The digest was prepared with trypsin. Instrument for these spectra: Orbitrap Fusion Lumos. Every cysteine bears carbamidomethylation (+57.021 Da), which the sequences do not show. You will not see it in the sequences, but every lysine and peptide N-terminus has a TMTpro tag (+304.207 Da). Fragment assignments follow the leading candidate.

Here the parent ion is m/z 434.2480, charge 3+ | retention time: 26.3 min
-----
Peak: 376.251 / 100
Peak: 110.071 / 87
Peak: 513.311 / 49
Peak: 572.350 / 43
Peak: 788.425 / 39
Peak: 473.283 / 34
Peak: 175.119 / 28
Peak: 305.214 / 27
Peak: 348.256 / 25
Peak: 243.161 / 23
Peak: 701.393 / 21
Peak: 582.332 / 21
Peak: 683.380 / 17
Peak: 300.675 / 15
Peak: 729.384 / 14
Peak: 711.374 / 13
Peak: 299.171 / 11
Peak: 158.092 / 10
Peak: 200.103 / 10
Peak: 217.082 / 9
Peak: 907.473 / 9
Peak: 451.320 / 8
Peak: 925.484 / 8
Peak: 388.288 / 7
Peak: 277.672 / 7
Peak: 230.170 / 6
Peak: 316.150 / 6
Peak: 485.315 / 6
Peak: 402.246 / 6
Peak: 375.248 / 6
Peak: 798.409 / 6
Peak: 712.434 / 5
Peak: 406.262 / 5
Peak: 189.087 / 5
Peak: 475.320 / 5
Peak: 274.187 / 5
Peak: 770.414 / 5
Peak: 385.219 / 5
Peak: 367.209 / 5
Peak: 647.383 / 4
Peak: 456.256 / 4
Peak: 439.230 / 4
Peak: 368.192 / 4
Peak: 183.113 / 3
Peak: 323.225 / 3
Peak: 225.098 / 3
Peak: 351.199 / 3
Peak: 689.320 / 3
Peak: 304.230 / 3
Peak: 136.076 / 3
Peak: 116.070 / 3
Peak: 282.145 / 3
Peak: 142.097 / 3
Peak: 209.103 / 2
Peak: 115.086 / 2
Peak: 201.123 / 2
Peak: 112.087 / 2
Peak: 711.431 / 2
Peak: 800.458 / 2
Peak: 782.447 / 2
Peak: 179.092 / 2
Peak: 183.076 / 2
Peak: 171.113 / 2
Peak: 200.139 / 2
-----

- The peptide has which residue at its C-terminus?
  Arginine, R.

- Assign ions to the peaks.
  b1 (376.251), H immonium (110.071), b2 (513.311), y5 (572.350), y7 (788.425), y4 (473.283), y1 (175.119), whole tag (305.214), a1 (348.256), y6 (701.393), b3-H2O (582.332), y6-H2O (683.380), b3^2 (300.675), b4 (729.384), b4-H2O (711.374), internal VAQ (299.171), y1-NH3 (158.092), internal AQ (200.103), internal SE (217.082), y8-H2O (907.473), y8 (925.484), internal SEV (316.150), a2 (485.315), y3 (402.246), internal SE-CO (189.087), y2 (274.187), y7-H2O (770.414), y3-NH3 (385.219), y4-NH3 (456.256), internal HS (225.098), y6^2 (351.199), R-NH3 immonium (112.087), internal VA (171.113)

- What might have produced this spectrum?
  - AHSEVAQVR | high, 99%

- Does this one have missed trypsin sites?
  None present.

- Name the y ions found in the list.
  y1, y2, y3, y4, y5, y6, y7 and y8.

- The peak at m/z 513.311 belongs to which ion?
  The ion b2 gives the peak at m/z 513.311; it corresponds to the first 2 residues (AH), charge 1+.